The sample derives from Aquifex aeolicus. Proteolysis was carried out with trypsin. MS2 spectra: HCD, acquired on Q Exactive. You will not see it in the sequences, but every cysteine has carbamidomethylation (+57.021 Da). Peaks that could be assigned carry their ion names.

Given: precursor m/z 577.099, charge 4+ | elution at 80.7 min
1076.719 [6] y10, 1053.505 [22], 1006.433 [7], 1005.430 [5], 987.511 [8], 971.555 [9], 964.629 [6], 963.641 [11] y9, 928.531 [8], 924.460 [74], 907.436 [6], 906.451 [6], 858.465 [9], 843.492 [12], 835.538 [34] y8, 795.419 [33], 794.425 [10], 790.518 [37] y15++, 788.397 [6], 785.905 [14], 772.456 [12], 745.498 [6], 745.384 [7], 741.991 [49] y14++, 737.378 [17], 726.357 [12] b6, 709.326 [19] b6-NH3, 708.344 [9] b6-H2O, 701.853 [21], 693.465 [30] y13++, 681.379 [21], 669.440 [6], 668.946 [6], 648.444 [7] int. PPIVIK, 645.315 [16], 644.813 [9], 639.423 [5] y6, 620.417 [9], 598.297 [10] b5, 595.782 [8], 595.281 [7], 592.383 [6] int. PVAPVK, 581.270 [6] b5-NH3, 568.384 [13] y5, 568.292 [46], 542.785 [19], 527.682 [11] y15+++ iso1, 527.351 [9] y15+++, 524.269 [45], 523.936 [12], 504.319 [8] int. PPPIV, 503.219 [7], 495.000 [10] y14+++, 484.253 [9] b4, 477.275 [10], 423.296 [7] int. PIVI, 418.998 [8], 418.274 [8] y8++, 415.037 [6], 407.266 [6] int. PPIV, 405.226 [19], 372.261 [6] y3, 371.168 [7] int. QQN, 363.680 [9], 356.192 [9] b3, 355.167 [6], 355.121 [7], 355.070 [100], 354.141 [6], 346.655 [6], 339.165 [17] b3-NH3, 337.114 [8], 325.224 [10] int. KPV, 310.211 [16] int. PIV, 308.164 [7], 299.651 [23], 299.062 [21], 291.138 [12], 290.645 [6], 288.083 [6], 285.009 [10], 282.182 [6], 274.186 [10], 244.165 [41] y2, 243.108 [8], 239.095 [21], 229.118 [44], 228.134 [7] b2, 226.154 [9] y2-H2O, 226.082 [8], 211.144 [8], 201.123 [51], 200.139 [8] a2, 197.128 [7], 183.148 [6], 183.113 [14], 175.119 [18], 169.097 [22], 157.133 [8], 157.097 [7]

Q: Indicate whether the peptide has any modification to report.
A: No, there is none to report.

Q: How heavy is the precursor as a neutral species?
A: 2304.367 Da = 4 × (m/z − 1.00728).

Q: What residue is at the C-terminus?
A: Lysine, i.e. K.

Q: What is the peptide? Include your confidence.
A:
1) QVQQNQPPPIVIKPVAPVKPK (prob. 99%)

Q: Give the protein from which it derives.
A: Uncharacterized protein aq_1894 (aq_1894, O67734), residues 78 to 98.